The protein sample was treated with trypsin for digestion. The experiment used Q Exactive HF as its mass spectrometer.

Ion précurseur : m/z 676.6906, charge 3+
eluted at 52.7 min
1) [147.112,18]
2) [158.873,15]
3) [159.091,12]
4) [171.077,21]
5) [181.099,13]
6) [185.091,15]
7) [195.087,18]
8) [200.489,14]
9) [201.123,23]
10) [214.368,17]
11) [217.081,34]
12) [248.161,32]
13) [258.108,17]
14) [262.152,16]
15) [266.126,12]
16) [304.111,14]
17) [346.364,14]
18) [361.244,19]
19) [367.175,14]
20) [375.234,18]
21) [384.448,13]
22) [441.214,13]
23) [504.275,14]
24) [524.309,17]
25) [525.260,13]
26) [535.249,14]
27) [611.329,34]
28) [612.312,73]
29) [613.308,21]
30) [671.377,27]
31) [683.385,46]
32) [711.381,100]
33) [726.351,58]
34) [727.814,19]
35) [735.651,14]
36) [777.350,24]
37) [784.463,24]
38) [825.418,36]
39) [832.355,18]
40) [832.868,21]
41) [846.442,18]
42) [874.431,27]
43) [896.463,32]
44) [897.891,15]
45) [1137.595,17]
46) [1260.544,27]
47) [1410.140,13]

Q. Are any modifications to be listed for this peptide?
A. No, none.

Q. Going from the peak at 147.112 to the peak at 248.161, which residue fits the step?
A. A residue mass of 101.048, that of threonine (T), matches the observed gap of 101.049.

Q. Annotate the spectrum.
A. 147.112: y1, 248.161: y2, 361.244: y3, 524.309: y4, 671.377: y5, 784.463: y6, 612.312: b6, 711.381: b7, 874.431: b8, 1137.595: y9-NH3, 825.418: b14-H2O++, 683.385: a7, 846.442: a8

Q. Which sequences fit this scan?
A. ERPASAVYQNQLFYITK [almost certain]

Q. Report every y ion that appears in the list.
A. y1, y2, y3, y4, y5 and y6.

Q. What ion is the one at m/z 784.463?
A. The identity of the m/z 784.463 peak is y6: the last 6 residues (LFYITK), charge 1+.

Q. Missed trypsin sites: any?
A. Zero.